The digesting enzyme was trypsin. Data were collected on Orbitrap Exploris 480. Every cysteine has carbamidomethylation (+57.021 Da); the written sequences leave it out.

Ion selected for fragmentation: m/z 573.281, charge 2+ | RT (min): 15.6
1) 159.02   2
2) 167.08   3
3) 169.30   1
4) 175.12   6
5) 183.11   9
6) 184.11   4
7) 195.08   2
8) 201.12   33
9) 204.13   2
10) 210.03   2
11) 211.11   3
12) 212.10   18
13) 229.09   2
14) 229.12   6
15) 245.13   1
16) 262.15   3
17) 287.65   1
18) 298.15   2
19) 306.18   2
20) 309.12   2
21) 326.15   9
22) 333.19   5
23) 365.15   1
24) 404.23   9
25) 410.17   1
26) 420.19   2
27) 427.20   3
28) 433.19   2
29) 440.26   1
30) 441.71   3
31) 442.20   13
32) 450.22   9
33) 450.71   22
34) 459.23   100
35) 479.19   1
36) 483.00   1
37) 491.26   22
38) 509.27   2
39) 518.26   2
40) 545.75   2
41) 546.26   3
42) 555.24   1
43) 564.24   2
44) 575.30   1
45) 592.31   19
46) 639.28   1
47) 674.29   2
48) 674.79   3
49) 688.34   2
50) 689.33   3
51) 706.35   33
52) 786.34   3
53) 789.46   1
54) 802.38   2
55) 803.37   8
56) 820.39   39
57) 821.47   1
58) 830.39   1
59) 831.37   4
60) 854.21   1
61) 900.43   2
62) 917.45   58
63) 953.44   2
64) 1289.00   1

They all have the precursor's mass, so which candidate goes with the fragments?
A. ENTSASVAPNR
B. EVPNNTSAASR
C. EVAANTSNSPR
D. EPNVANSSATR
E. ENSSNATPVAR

Best fit: B
Matched b and y ions by option: 1 for A, 11 for B, 4 for C, 2 for D and 1 for E.

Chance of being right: 0.99
Fragment assignments: 175.12 y1, 184.11 internal-PN-CO, 201.12 a2, 211.11 b2-H2O, 212.10 internal-PN, 229.09 internal-NN, 229.12 b2, 245.13 y2-NH3, 262.15 y2, 287.65 y6-H2O 2+, 326.15 internal-PNN, 333.19 y3, 404.23 y4, 427.20 internal-PNNT, 450.22 y9-H2O 2+, 450.71 y9-NH3 2+, 459.23 y9 2+, 491.26 y5, 592.31 y6, 688.34 y7-H2O, 689.33 y7-NH3, 706.35 y7, 802.38 y8-H2O, 803.37 y8-NH3, 820.39 y8, 917.45 y9, 953.44 b10-H2O